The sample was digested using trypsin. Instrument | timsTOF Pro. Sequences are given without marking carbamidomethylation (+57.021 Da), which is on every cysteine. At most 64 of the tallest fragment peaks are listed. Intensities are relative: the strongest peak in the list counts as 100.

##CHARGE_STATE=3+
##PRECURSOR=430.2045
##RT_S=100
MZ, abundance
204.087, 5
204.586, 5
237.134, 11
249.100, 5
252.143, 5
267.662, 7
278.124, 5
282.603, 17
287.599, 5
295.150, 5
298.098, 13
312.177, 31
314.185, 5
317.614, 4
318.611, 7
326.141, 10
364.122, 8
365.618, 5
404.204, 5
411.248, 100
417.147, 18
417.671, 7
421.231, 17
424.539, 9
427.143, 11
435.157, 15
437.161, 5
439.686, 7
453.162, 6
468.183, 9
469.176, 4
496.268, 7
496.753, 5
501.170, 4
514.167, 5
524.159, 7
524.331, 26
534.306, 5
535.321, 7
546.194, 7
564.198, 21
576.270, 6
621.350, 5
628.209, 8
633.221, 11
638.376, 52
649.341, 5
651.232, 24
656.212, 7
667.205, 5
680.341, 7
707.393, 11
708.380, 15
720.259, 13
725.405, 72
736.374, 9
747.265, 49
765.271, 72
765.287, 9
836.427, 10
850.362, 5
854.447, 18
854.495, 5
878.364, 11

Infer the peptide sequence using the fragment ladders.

For precursor m/z 430.2045 and charge 3+: neutral mass 1287.592 Da.

The y-ion series, read from the C-terminus, with a start of 19.018 (water plus a proton):
y2 312.177: +293.159 = a gap that could be H + R
y3 411.248: +99.071 = V
y4 524.331: +113.083 = L/I
y5 638.376: +114.045 = N
y6 725.405: +87.029 = S
y7 854.447: +129.042 = E
Gap from the last y ion to MH+: 434.15 = a gap, not read here

Starting from a proton (1.007), the b series reads from the N-terminus:
b2 298.098: +297.091 = a gap that could be C(+57.02) + H
b3 435.157: +137.059 = H
b4 564.198: +129.041 = E
b5 651.232: +87.034 = S
b6 765.271: +114.039 = N
b7 878.364: +113.093 = L/I
Final b -> MH+ less water: 392.22 = a gap, not read here

These singly charged ions give only part of the sequence: [297.091 Da]HESNLV[293.159 Da]. I and L are not distinguished.

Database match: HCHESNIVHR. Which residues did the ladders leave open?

HC(+57.02) weighs 297.090, for the gap of 297.091.
HR weighs 293.160, for the gap of 293.159.
Whole peptide: calculated 1287.589 Da, measured 1287.592.

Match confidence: 99%
Annotation: y3 = 411.248 | y6 = 725.405 | b6 = 765.271 | y5 = 638.376 | b6-H2O = 747.265 | y2 = 312.177 | y4 = 524.331 | b5 = 651.232 | b4 = 564.198 | y7 = 854.447 | b3-H2O = 417.147 | b4++ = 282.603 | y6-NH3 = 708.380 | b3 = 435.157 | b2 = 298.098 | internal-CHE = 427.143 | b5-H2O = 633.221 | b7 = 878.364 | internal-VH = 237.134 | y6-H2O = 707.393 | y7-H2O = 836.427 | internal-HESN = 468.183 | b4-H2O = 546.194 | b7++ = 439.686 | y9++ = 576.270 | y5-NH3 = 621.350 | y2-NH3 = 295.150 | a7 = 850.362